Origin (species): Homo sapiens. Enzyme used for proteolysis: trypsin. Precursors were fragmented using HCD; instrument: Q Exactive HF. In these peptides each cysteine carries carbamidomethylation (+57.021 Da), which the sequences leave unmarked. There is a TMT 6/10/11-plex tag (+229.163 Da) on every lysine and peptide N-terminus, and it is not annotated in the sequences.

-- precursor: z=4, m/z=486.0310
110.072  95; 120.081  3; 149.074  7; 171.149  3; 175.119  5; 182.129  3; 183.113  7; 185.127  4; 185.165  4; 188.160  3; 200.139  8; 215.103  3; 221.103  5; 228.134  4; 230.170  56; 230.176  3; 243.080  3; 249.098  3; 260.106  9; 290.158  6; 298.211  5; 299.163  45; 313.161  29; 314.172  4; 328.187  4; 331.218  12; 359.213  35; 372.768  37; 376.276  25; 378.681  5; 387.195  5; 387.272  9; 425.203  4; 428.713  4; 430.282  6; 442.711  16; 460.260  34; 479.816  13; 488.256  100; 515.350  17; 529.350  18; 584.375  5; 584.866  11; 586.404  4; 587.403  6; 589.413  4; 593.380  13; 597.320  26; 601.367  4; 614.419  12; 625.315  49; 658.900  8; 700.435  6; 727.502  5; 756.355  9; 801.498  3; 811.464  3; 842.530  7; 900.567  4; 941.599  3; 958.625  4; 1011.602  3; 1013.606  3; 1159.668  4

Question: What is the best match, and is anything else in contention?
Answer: {"EEHMQVVDLVRK": "very high"}

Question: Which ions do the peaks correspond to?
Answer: 376.276 -> y1, 372.768 -> y4²⁺, 430.282 -> y5²⁺, 958.625 -> y6, 479.816 -> y6²⁺, 529.350 -> y7²⁺, 593.380 -> y8²⁺, 658.900 -> y9²⁺, 359.213 -> b1, 488.256 -> b2, 625.315 -> b3, 313.161 -> b3²⁺, 756.355 -> b4, 378.681 -> b4²⁺, 442.711 -> b5²⁺, 515.350 -> y2-NH3, 614.419 -> y3-NH3, 727.502 -> y4-NH3, 842.530 -> y5-NH3, 941.599 -> y6-NH3, 584.375 -> y8-H2O²⁺, 584.866 -> y8-NH3²⁺, 331.218 -> a1, 460.260 -> a2, 597.320 -> a3, 200.139 -> int QV-CO, 215.103 -> int VD, 228.134 -> int QV, 260.106 -> int MQ, 314.172 -> int VVD, 328.187 -> int VDL, 110.072 -> immonium H, 230.170 -> cleaved tag

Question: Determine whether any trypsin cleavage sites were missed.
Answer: 1: after R11.

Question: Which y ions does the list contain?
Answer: y1, y4, y5, y6, y7, y8 and y9.

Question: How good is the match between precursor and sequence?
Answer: The deviation from the calculated m/z of 486.0303 is +1.5 ppm.

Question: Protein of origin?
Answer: Na(+)/H(+) exchange regulatory cofactor NHE-RF3 (PDZK1, Q5T2W1), residues 66 to 77.